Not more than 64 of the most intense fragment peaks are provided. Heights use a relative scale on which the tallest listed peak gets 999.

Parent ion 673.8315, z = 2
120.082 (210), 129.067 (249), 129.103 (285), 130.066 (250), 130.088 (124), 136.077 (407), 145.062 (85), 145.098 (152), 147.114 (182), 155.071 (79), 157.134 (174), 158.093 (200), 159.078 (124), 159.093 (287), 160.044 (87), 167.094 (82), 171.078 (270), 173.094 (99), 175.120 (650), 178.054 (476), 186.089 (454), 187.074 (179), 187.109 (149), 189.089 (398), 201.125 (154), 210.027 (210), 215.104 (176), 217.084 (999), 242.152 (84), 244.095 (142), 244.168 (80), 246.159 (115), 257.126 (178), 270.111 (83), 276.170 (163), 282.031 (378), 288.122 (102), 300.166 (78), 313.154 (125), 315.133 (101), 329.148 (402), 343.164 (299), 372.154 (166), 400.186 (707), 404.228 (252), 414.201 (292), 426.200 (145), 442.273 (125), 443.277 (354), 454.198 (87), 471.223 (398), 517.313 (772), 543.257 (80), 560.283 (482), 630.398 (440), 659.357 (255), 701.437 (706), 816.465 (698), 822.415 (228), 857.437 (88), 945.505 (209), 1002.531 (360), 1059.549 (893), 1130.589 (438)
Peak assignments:
  175.120 y1 +R
  276.170 y2 +T
  404.228 y3 +Q
  517.313 y4 +L
  630.398 y5 +I
  701.437 y6 +A
  816.465 y7 +D
  945.505 y8 +E
  1002.531 y9 +G
  1059.549 y10 +G
  1130.589 y11 +A
  217.084 b2 +TD
  288.122 b3 +A
  158.093 y1-NH3
  270.111 b3-H2O
  189.089 a2
  129.067 int(AG)
  159.078 int(DA-CO)
  186.089 int(AGG)
  187.074 int(DA)
  242.152 int(LQ)
  244.095 int(DAG)
  315.133 int(AGGE)
Top hit: TDAGGEDAILQTR
Conf.: 99%
Next best: n/a
PTMs: none | Molecular formula: C54H91N17O23 | Bond coverage: 11 of 12 | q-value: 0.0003 | Order not shown by the fragments: T1-D2

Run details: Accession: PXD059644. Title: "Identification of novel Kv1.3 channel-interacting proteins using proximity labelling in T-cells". Sample origin: Homo sapiens. Proximity-labelling proteomics to find proteins interacting with the Kv1.3 potassium channel in Jurkat T cells. TurboID was fused to the N or C terminus of Kv1.3, or to a C-terminal fusion lacking the PDZ-binding motif, and stably expressed. Biotinylated proteins (streptavidin pull-down) and whole-cell proteomes were compared with untransduced control cells (n=3 per group). Sample conditions: strain: Jurkat clone E6-1; material: cells; medium: RPMI-1640 with 10% FBS. Digest: trypsin. Acquired on Q Exactive. Note that fragments of known charge are reported as if singly charged.